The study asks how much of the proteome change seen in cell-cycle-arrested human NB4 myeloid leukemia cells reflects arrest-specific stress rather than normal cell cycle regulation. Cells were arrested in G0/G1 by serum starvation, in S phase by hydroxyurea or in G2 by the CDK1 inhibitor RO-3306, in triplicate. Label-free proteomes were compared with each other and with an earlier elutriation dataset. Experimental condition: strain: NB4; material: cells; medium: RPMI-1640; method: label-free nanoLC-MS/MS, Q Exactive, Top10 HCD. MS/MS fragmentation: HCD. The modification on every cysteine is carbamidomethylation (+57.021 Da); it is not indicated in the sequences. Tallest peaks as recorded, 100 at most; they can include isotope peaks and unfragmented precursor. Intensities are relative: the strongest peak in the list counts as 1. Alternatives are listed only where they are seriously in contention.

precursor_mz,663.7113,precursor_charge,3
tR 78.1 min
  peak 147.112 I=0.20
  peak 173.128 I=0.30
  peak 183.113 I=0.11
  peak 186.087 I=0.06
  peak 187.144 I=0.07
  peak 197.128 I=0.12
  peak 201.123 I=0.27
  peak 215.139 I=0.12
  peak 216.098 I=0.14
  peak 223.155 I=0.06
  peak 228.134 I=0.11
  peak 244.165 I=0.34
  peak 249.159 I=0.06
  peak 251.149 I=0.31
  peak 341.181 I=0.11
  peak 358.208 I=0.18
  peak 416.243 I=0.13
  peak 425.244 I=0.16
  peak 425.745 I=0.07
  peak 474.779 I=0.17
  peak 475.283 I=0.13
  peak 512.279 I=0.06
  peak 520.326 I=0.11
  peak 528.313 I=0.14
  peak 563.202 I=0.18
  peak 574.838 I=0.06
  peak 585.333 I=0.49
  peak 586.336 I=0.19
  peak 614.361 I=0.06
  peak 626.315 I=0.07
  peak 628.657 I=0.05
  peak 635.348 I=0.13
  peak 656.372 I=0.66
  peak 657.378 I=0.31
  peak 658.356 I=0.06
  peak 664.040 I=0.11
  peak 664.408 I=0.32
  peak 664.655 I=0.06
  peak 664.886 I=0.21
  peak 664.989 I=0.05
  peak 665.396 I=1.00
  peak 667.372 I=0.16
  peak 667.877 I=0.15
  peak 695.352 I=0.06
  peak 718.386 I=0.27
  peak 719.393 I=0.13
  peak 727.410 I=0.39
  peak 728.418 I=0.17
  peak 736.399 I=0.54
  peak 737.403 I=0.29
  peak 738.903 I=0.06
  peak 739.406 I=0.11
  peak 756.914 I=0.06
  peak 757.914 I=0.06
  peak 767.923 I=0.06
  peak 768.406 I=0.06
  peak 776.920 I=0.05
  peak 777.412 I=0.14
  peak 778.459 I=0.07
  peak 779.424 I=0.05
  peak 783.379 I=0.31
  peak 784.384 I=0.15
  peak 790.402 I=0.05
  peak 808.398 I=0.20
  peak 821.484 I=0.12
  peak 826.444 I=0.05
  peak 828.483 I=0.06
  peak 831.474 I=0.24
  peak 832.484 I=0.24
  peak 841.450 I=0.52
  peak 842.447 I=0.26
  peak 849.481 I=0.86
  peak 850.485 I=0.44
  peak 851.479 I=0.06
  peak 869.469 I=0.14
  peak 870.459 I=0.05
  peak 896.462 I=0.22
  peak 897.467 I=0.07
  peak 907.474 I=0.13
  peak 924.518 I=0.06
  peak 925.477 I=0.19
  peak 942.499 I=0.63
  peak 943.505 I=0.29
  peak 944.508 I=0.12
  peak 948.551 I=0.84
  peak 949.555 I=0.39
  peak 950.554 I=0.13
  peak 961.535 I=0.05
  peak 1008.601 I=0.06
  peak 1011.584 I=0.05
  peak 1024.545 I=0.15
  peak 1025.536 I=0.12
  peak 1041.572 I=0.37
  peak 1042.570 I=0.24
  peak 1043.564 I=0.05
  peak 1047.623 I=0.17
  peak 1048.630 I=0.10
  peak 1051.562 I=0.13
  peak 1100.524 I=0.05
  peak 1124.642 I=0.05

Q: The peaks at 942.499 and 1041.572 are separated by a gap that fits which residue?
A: The step is 99.073; valine (V) has residue mass 99.068 and matches it.

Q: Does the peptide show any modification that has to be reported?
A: Negative.

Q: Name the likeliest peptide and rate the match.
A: HLLGVDTLVVTNAAGGLNPK
Certainty: 0.99

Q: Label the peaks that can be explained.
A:
* 147.112 = y1
* 173.128 = int. VT-CO
* 183.113 = int. VT-H2O
* 186.087 = int. NA
* 187.144 = int. TL-CO
* 197.128 = int. TL-H2O
* 201.123 = int. VT
* 215.139 = int. TL
* 216.098 = int. TN
* 223.155 = a2
* 228.134 = int. LN
* 244.165 = y2
* 251.149 = b2
* 341.181 = y3-NH3
* 358.208 = y3
* 416.243 = b8-H2O++
* 425.244 = b8++
* 425.745 = b8++ M+1
* 474.779 = b9++
* 475.283 = b9++ M+1
* 512.279 = y11-H2O++
* 520.326 = b5
* 528.313 = y5
* 574.838 = b11++
* 585.333 = y6
* 586.336 = y6 M+1
* 635.348 = b6
* 656.372 = y7
* 657.378 = y7 M+1
* 667.372 = b13++
* 667.877 = b13++ M+1
* 718.386 = b7-H2O
* 719.393 = b7-H2O M+1
* 727.410 = y8
* 728.418 = y8 M+1
* 736.399 = b7
* 737.403 = b7 M+1
* 821.484 = a8
* 831.474 = b8-H2O
* 832.484 = b8-H2O M+1
* 841.450 = y9
* 842.447 = y9 M+1
* 849.481 = b8
* 850.485 = b8 M+1
* 925.477 = y10-NH3
* 942.499 = y10
* 943.505 = y10 M+1
* 944.508 = y10 M+2
* 948.551 = b9
* 949.555 = b9 M+1
* 950.554 = b9 M+2
* 1024.545 = y11-NH3
* 1041.572 = y11
* 1042.570 = y11 M+1
* 1043.564 = y11 M+2
* 1047.623 = b10
* 1048.630 = b10 M+1

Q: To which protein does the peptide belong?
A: Purine nucleoside phosphorylase (PNP, P00491), residues 104 to 123.

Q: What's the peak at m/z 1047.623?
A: m/z 1047.623 is labelled b10, which refers to the first 10 residues (HLLGVDTLVV), charge 1+.

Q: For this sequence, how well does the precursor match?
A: With a calculated m/z of 663.7091, the error comes to +3.3 ppm.